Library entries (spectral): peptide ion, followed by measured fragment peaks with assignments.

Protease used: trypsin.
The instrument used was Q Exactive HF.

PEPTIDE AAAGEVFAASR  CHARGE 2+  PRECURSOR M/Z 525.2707
101.071 : 22
102.055 : 21 <imm. E>
104.016 : 20
104.053 : 16
104.070 : 14
110.071 : 51
115.086 : 60 <a2+>
120.081 : 39 <imm. F>
129.066 : 17
129.102 : 71
130.086 : 29
136.075 : 75
143.081 : 74 <b2+>
147.112 : 31
155.081 : 14
157.133 : 23
158.092 : 14 <y1-NH3+>
160.059 : 13
169.096 : 14
175.118 : 94 <y1+>
185.128 : 15
187.071 : 17
192.067 : 22
200.103 : 15 <int(AAG)>
209.104 : 19
210.024 : 15
214.118 : 17 <b3+>
224.040 : 48
226.036 : 49
235.144 : 11
242.149 : 11
247.107 : 39
258.108 : 32 <int(AGE)>
262.149 : 10 <y2+>
265.118 : 32
275.101 : 11
286.146 : 13
296.060 : 11
298.058 : 25
303.175 : 25
323.146 : 12
333.185 : 14 <y3+>
370.705 : 13
402.245 : 27
404.224 : 34 <y4+>
503.930 : 11
507.251 : 13
513.260 : 11
515.331 : 26
518.183 : 12
551.292 : 100 <y5+>
613.345 : 22
630.356 : 46
650.361 : 64 <y6+>
668.846 : 20
717.377 : 19
717.868 : 12
741.384 : 12
750.872 : 25
758.418 : 34
779.399 : 21 <y7+>
836.424 : 64 <y8+>
839.412 : 11
907.460 : 55 <y9+>
Match confidence: confident